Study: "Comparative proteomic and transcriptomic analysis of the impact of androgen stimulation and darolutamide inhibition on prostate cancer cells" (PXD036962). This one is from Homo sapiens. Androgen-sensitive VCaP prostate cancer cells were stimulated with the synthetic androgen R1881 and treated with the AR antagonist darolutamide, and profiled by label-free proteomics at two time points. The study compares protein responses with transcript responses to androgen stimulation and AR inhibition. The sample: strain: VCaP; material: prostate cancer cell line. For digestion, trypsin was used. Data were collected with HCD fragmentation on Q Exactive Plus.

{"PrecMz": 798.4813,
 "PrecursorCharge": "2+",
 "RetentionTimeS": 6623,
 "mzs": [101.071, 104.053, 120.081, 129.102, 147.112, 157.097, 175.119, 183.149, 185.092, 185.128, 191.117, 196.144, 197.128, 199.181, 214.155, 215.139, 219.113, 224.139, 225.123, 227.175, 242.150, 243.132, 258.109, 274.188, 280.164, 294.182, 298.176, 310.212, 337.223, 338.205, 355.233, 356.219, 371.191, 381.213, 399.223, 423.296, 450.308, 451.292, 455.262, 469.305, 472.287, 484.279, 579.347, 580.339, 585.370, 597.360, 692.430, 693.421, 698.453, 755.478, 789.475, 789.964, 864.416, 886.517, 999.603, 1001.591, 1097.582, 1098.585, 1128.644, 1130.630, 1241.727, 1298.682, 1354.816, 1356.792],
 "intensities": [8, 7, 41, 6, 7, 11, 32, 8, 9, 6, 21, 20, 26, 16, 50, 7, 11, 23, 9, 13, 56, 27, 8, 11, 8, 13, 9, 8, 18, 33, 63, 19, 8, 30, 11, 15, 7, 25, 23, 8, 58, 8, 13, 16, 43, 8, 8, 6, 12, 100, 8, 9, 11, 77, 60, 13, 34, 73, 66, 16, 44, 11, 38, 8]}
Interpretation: QLLLELMGILPTVR
Conf.: secure
Calculated mass: 1594.9480 Da
Precursor error: +0.0 ppm
Share of listed intensity explained: 70%
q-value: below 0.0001
Protein: Integrator complex subunit 2 (INTS2, Q9H0H0)
Precursor neutral mass: 1594.948 Da
Annotation: 755.478 (y7), 886.517 (y8), 1128.644 (y10), 355.233 (b3), 999.603 (y9), 472.287 (y4), 242.150 (b2), 214.155 (a2), 1241.727 (y11), 585.370 (y5), 1354.816 (y12), 338.205 (b3-NH3), 175.119 (y1), 243.132 (internal LE), 451.292 (b4-NH3), 455.262 (y4-NH3), 224.139 (b2-H2O), 356.219 (internal LLE), 337.223 (b3-H2O), 580.339 (b5-NH3), 199.181 (internal LL-CO), 227.175 (internal LL), 579.347 (b5-H2O), 698.453 (y6), 274.188 (y2), 225.123 (b2-NH3), 789.964 (precursor-NH3 2+), 298.176 (internal PTV), 597.360 (b5), 101.071 (a1), 469.305 (internal LLLE), 280.164 (internal PTV-H2O), 692.430 (b6-H2O), 789.475 (precursor-H2O 2+), 215.139 (internal LE-CO), 104.053 (immonium M), 450.308 (b4-H2O), 693.421 (b6-NH3)